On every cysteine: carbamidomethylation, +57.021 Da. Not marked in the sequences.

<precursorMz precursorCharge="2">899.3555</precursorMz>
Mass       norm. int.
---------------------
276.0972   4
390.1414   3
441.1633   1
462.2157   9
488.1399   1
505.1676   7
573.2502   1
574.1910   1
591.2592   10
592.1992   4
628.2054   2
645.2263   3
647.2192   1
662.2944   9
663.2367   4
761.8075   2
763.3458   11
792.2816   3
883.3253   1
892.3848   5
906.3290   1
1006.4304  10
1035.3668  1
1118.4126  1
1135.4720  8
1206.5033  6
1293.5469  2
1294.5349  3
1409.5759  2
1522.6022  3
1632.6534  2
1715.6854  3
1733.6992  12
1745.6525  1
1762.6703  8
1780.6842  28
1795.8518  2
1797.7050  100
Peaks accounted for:
  462.2157 y4
  591.2592 y5 +E
  662.2944 y6 +A
  763.3458 y7 +T
  892.3848 y8 +E
  1006.4304 y9 +N
  1135.4720 y10 +E
  1206.5033 y11 +A
  1293.5469 y12 +S
  1522.6022 y14 +ND
  761.8075 y14^2
  276.0972 b2 +M(+15.99)Q
  390.1414 b3 +N
  505.1676 b4 +D
  592.1992 b5 +S
  663.2367 b6 +A
  792.2816 b7 +E
  906.3290 b8 +N
  1035.3668 b9 +E
  573.2502 y5-H2O
  1632.6534 y15-H2O
  488.1399 b4-NH3
  574.1910 b5-H2O
  645.2263 b6-H2O
  1118.4126 b10-H2O
  1797.7050 p
Proposed sequence: M(+15.99)QNDSAENETAEGEEK (very high, 99%)
Chemical formula: C68H108N20O35S
Calculated monoisotopic mass: 1796.7007 Da
Precursor mass error: -2.3 ppm
Bonds covered: 11 of 15
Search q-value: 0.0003
From protein: Caldesmon 1 (Cald1, E9QA15)
Residues: 137-152
Species: Mus musculus
Stretches of unproven order: M1-Q2, G13-K16

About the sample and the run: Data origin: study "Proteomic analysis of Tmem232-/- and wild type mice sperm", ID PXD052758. The specimen is from Mus musculus. Conditions of this sample: material: sperm from caudal epididymis; time: 8 weeks old; multiplexed genotypes: Tmem232 knockout and wild type. Proteins were proteolysed with trypsin. Analysis was carried out on timsTOF Pro. Fragments with a clear isotope pattern were recalculated as singly charged ions.